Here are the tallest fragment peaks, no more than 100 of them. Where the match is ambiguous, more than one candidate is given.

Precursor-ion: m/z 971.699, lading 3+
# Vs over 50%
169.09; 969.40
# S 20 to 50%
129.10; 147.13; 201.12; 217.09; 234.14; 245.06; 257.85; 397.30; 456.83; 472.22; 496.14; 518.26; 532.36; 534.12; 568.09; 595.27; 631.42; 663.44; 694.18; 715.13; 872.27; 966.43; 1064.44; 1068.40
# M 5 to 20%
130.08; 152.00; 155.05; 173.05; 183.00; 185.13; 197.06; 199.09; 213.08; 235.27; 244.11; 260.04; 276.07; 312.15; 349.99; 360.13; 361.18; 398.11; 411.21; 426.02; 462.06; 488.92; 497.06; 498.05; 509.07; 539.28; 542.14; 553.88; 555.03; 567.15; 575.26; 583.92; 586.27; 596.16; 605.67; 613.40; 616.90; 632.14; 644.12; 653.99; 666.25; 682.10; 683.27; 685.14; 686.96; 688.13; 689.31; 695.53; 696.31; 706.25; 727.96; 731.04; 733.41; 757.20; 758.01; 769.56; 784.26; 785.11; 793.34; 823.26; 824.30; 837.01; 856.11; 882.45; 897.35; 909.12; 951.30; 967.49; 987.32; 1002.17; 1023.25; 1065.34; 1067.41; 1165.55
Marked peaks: y1 at 147.13, y2 at 276.07, y4 at 472.22, y9 at 1067.41, b2 at 245.06, b5 at 644.12, b6 at 715.13, y1-H2O at 129.10, y9-H3PO4 at 969.40, y10-H3PO4 at 1068.40, y11-H3PO4 at 1165.55, b7-H3PO4 at 784.26, b8-H3PO4 at 897.35, a2 at 217.09, b9-H3PO4 or b18-H2O²⁺ at 1064.44
Rank 1: DENERAS[Phospho]LS[Phospho]PM[Oxidation]DEPVPDSES[Phospho]PVEK [fair, 65%]; else DENERAS[Phospho]LS[Phospho]PM[Oxidation]DEPVPDS[Phospho]ESPVEK [speculative, 30%]
Too few site-determining ions to place the modification firmly.
Protein's organism: Mus musculus
Neutral mass: 2912.075 Da

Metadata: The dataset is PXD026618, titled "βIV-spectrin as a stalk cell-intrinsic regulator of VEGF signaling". The sample was taken from Mus musculus. The sample: material: endothelial cells; extract: phosphopeptide enrichment, TiO2. The instrument in this experiment was Orbitrap Fusion Lumos. The fragment scans are low resolution (about ±0.5 m/z).